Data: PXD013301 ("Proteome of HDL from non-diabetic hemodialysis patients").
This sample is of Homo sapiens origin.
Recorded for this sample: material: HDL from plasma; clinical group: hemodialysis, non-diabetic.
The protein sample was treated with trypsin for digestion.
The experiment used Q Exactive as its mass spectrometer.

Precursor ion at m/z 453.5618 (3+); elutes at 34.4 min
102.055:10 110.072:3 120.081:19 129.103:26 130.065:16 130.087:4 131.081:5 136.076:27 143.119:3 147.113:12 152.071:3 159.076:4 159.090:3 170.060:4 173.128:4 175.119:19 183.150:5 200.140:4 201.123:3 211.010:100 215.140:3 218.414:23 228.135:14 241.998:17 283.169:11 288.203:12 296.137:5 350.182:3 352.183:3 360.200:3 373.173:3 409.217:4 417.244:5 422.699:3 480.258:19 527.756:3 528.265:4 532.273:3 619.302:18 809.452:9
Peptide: (cam)-THLAPYSDELR [75%] or TH(cam)LAPYSDELR [15%]
Organism: Homo sapiens
Observed mass: 1357.664 Da
Peak annotations, assuming the first: imm E (102.055); imm H (110.072); a1 (131.081); imm Y (136.076); b1 (159.076); y1 (175.119); y2 (288.203); b2 (296.137); b3 (409.217); y3 (417.244); b4 (480.258); y4 (532.273); y5 (619.302)